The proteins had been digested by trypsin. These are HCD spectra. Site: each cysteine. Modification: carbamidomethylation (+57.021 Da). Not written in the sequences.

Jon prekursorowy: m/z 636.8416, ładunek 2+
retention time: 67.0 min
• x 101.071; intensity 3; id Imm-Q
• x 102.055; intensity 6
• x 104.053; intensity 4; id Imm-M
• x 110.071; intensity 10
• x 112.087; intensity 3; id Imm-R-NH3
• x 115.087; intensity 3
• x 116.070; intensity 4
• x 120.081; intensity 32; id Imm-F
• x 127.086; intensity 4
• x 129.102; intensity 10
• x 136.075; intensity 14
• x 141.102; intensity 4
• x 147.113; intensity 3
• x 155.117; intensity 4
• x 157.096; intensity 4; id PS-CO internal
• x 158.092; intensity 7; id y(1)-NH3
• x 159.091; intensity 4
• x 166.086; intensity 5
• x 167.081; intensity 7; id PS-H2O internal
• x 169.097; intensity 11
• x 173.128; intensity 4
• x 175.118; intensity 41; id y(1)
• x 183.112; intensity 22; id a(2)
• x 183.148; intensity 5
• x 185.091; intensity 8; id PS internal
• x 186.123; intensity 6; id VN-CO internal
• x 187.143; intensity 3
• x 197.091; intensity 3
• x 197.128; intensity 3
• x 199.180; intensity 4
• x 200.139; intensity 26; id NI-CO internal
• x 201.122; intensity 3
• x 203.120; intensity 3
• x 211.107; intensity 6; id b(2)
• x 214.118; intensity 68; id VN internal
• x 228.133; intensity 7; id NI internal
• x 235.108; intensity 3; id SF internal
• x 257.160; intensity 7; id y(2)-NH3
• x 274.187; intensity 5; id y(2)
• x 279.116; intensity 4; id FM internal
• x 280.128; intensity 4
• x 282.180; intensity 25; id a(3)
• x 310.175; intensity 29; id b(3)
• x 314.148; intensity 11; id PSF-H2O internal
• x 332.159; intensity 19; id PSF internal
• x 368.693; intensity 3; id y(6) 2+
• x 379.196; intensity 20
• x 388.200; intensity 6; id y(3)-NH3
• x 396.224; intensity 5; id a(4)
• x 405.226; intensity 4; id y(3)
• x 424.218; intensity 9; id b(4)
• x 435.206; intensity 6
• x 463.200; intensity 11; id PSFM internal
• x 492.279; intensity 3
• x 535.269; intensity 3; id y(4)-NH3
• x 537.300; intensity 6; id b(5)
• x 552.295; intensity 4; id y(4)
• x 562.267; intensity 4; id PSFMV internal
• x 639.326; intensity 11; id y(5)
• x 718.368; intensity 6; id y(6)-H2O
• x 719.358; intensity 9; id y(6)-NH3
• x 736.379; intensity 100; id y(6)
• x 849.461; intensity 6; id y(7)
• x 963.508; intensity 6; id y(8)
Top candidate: (-17.03)-QVVNIPSFMVR (very strong)
Modifications: cyclisation to pyroglutamate on the N-terminus; Elemental formula: C58H93N15O15S; Calculated mass: 1271.6696 Da; Share of listed intensity explained: 79%; Bond coverage: 9 of 10; Residues whose order the peaks leave open: Q1-V2